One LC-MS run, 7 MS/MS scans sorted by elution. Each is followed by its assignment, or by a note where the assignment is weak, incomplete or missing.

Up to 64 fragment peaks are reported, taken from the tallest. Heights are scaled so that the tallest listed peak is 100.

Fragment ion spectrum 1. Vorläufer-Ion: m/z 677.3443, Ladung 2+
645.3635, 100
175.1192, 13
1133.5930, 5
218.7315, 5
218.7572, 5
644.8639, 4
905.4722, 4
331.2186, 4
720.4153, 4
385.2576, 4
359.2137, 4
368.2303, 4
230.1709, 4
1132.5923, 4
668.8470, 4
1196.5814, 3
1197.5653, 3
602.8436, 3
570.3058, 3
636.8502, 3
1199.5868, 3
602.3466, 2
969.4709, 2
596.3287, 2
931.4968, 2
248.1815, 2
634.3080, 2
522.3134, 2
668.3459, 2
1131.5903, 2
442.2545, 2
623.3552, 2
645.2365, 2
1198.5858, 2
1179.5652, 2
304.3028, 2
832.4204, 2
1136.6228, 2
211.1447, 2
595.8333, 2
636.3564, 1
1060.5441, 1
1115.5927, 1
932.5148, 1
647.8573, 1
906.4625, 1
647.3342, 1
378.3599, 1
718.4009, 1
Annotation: no assignments
Best match: not identified

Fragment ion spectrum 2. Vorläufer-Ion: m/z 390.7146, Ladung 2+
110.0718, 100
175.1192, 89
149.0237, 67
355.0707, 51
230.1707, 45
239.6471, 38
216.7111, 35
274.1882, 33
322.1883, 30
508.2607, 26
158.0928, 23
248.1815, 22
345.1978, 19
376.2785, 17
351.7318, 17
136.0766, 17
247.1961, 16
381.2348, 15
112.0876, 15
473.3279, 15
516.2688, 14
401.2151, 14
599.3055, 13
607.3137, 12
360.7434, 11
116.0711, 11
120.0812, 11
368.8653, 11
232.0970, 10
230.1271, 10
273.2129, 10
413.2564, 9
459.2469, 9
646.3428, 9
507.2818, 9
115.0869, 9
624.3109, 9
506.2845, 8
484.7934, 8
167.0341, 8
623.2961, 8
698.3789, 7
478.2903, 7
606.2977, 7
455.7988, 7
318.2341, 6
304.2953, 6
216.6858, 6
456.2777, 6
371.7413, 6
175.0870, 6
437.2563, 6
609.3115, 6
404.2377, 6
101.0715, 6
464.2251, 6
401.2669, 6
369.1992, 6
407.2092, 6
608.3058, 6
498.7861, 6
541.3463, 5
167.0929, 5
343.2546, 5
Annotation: no assignments
Best match: not identified

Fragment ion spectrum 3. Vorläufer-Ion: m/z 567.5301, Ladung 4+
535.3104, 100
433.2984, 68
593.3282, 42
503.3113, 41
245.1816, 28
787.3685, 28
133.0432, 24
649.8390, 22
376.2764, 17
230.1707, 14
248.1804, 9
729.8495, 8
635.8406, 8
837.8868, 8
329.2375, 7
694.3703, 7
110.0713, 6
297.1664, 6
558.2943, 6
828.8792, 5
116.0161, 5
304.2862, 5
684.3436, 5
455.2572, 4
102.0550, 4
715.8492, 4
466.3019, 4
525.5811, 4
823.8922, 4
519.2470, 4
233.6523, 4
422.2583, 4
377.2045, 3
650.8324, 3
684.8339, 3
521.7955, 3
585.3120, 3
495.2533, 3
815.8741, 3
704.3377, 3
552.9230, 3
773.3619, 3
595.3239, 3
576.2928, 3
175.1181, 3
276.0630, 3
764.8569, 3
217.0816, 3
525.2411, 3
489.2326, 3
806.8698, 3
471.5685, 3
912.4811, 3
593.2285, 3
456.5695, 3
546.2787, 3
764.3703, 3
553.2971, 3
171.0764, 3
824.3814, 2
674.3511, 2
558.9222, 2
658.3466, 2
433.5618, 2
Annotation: {"y1 +K(tmt)": 376.2764, "y2 +G": 433.2984, "y3 +C(cam)": 593.3282, "y3 2+": 297.1664, "y4 +T": 694.3703, "b1 +(tmt)-V": 329.2375, "b2 +H": 466.3019, "b2 2+": 233.6523, "b5 2+ +TGE": 377.2045, "b6 2+ +R": 455.2572, "b8 2+ +PY": 585.3120, "b9 2+ +E": 649.8390, "b9 3+": 433.5618, "b10 2+ +C(cam)": 729.8495, "b11 2+ +D": 787.3685, "b11 3+": 525.2411, "b12 2+ +T": 837.8868, "b12 3+": 558.9222, "y3-NH3": 576.2928, "b12-H2O 2+": 828.8792, "internal DT": 217.0816, "internal C(cam)D": 276.0630, "Imm-E": 102.0550, "Imm-H": 110.0713, "Imm-C(cam)": 133.0432, "whole tag": 230.1707}
Best match: (tmt)-VHTGERPYEC(cam)DTC(cam)GK(tmt)
Reliability: 98%

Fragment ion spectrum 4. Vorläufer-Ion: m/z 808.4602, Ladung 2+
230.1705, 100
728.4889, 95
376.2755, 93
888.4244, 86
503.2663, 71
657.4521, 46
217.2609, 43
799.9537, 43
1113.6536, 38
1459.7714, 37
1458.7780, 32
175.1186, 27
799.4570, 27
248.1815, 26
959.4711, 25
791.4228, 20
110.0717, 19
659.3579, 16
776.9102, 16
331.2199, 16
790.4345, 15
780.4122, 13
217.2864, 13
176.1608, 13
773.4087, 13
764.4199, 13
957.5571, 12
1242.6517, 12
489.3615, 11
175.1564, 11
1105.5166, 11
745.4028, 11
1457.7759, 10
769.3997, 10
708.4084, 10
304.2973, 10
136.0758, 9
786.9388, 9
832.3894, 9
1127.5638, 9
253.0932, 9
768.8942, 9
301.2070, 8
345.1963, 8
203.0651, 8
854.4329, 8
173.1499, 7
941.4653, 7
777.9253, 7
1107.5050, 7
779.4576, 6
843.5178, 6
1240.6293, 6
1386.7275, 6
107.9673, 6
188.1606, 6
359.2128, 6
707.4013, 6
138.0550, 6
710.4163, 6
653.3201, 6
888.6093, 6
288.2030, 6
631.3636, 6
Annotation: no assignments
Best match: no confident match

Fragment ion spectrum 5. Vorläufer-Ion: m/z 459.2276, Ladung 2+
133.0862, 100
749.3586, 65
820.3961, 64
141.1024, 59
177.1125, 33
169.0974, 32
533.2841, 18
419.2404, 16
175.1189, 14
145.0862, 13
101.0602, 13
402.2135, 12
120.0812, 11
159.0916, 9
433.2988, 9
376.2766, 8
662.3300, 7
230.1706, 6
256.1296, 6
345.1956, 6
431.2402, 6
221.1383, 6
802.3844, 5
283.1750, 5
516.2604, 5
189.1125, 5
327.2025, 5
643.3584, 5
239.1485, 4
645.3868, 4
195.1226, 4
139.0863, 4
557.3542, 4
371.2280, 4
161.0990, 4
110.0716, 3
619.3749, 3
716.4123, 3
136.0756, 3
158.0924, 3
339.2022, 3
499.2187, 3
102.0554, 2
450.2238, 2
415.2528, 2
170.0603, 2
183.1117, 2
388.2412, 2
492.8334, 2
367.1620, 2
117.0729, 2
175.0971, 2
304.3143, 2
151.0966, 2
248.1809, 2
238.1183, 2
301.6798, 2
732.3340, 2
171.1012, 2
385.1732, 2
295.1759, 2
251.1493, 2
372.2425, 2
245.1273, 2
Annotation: no assignments
Best match: unassigned

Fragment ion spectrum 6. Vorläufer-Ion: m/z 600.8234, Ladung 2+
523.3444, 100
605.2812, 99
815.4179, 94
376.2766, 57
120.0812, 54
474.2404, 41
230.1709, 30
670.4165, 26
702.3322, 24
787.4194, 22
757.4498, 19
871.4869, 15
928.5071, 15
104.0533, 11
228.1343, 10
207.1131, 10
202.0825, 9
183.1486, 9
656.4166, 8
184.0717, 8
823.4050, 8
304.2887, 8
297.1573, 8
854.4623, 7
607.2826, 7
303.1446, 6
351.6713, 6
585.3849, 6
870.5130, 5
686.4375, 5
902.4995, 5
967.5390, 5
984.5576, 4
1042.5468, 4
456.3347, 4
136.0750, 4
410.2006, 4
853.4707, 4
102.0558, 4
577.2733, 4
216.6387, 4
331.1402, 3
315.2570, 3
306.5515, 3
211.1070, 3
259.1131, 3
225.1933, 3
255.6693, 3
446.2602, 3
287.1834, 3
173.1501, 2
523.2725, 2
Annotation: no assignments
Best match: no reliable match

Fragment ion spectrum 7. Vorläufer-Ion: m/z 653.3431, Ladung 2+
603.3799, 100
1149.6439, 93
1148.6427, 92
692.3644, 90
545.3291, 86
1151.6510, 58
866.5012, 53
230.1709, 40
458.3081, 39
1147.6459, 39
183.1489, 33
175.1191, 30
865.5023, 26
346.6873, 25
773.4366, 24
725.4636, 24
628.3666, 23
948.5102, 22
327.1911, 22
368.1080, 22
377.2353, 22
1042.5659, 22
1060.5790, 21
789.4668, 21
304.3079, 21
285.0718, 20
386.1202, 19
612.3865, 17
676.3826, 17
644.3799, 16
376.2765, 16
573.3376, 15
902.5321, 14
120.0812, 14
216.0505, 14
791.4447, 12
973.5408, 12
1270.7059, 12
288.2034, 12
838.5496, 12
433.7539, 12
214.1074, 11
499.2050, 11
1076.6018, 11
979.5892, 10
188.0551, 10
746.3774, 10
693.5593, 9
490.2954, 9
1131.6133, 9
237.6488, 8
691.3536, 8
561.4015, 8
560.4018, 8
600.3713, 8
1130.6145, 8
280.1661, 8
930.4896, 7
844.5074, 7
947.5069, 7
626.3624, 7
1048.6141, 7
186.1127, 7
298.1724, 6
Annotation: no assignments
Best match: no confident match

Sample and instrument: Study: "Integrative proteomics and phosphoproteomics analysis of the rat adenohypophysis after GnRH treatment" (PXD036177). Sample: Rattus norvegicus. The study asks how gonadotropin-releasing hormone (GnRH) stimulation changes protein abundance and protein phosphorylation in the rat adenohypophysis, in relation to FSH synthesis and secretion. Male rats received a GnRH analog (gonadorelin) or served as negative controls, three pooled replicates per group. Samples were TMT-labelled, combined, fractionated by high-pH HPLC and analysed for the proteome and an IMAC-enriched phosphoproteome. Protein digestion was performed with trypsin. Instrument = Q Exactive HF; fragmentation = HCD.